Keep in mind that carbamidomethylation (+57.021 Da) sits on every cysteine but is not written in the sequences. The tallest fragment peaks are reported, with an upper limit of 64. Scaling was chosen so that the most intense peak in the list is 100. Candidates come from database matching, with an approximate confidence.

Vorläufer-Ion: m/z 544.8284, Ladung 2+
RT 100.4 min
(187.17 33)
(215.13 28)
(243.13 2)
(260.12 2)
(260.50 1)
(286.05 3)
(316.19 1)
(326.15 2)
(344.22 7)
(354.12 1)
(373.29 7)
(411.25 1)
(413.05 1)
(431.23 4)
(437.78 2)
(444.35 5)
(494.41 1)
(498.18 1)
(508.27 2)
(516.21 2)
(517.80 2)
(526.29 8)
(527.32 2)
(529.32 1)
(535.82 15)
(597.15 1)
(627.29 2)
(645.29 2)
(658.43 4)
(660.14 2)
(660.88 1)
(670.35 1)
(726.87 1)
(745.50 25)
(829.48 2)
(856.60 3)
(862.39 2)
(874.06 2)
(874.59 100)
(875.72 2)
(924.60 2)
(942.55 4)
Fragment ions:
187.17 → a2
215.13 → b2
260.12 → y2
344.22 → b3
373.29 → y3
431.23 → b4
444.35 → y4
526.29 → b5-H2O
535.82 → parent-H2O^2
645.29 → b6
658.43 → y6
745.50 → y7
829.48 → b8
856.60 → y8-H2O
874.59 → y8
875.72 → y8+i
942.55 → b9
Call: TLESLTALLK
Est. probability: 99%
Backbone bonds with an ion: 7 of 9 | Protein match: C3H1-type domain-containing protein (AB1Y20_016728, A0AB34IBW6) | Position in protein: 116-125 | Measured neutral mass: 1087.642 Da | Residues whose order the peaks leave open: T1-L2, L5-T6

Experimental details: Taxonomy: Prymnesium parvum. Conditions of this sample: strain: 12B1; material: lyophilized cell pellet; extract: tryptic peptides (urea/SDS lysate). The peptides result from digestion with trypsin. Precursors were fragmented using CID; instrument: Orbitrap Fusion. Fragment tolerance: 0.5 m/z.